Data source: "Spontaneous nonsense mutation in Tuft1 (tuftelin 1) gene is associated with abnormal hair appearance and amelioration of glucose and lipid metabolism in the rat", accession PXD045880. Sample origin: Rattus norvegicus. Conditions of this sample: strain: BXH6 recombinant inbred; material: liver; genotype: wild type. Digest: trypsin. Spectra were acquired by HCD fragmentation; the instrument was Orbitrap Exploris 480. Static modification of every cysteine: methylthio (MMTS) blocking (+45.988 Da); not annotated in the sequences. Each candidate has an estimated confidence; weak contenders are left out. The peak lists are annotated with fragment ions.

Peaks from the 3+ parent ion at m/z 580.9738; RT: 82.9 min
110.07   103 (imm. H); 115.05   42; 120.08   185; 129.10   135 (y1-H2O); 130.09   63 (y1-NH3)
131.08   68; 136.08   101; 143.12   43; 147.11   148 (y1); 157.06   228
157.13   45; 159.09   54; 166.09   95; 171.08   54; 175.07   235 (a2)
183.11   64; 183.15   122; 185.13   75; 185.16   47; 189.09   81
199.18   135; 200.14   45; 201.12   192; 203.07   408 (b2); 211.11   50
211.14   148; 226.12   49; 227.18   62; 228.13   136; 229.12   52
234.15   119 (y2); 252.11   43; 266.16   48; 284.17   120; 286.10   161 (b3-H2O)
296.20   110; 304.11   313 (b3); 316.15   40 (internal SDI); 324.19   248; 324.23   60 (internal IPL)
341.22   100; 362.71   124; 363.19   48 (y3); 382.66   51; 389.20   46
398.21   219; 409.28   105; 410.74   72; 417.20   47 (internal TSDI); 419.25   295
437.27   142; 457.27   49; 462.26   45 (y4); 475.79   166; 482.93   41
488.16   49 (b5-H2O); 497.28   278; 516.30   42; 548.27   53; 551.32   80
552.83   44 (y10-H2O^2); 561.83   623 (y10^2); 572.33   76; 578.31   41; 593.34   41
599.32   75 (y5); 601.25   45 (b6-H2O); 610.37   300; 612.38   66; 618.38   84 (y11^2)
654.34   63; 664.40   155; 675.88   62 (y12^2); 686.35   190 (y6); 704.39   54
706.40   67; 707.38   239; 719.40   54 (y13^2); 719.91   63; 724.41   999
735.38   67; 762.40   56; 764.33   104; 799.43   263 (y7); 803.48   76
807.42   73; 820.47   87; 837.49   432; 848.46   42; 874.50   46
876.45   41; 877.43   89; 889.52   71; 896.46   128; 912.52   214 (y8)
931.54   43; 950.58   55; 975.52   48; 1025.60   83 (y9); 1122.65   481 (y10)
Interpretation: SDTSDIPLLLSHVESK, very high
PTMs: none
Calculated monoisotopic mass: 1739.8941 Da
Precursor error: +3.1 ppm
Intensity explained: 34%
Backbone bonds with an ion: 14 of 15
Residues whose order the peaks leave open: S1-D2